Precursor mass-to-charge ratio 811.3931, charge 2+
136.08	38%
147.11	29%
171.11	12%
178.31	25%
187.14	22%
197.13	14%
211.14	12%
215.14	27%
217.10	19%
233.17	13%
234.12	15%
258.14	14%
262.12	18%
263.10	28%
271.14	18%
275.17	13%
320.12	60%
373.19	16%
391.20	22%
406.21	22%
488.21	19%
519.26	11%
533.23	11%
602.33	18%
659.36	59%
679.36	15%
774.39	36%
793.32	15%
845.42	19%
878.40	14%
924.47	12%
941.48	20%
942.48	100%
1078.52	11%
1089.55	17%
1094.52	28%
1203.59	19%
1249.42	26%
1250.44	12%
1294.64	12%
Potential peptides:
#1 FDGVNFPAN[+0.9840]GPVMQK, probability 99%
PTMs: deamidation on N9
Calculated monoisotopic mass: 1620.7606 Da
Precursor error: +6.8 ppm
Share of listed intensity explained: 56%
Backbone bonds with an ion: 12 of 14
Peak assignments: 147.11: y1, 275.17: y2, 406.21: y3, 602.33: y5, 659.36: y6, 774.39: y7, 845.42: y8, 942.48: y9, 1089.55: y10, 1203.59: y11, 263.10: b2, 320.12: b3, 533.23: b5, 258.14: y2-NH3, 197.13: int(PV), 234.12: int(NF-CO), 262.12: int(NF), 271.14: int(GVN)

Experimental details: Digested with trypsin. The mass spectrometer used for acquisition was Orbitrap Fusion Lumos.